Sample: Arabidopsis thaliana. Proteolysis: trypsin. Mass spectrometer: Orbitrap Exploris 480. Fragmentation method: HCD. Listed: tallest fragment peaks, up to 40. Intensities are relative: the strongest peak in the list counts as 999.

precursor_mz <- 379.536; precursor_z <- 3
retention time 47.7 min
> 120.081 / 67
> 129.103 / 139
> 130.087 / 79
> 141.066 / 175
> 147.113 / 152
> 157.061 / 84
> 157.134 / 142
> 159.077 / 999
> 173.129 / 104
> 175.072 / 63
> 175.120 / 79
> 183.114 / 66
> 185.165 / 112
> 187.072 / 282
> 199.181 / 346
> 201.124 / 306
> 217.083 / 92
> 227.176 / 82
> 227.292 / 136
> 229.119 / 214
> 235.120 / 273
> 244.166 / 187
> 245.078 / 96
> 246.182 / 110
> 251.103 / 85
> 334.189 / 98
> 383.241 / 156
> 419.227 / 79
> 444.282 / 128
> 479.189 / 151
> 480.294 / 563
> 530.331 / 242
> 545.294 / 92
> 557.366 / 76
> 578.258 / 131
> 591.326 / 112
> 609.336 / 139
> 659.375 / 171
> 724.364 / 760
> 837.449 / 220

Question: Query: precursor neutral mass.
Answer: 1135.586 Da, i.e. (m/z − 1.00728) × 3.

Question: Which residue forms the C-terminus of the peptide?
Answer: Lysine, symbol K.

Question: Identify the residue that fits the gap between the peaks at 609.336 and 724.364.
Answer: Observed difference: 115.028. Matching residue: aspartate (D). Residue mass: 115.027.

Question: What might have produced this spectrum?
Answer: DAILDEPHVK (secure, 99%)

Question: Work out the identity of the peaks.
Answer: 147.113 y1; 246.182 y2; 383.241 y3; 480.294 y4; 609.336 y5; 724.364 y6; 837.449 y7; 419.227 y7++; 187.072 b2; 129.103 y1-H2O; 130.087 y1-NH3; 591.326 y5-H2O; 159.077 a2; 199.181 internal IL-CO; 201.124 internal LD-CO; 217.083 internal DE-CO; 227.176 internal IL; 229.119 internal LD; 235.120 internal PH; 245.078 internal DE; 334.189 internal PHV; 479.189 internal DEPH

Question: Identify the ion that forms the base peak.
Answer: At m/z 159.077 the ion is a2, which denotes the first 2 residues (DA), charge 1+, minus CO.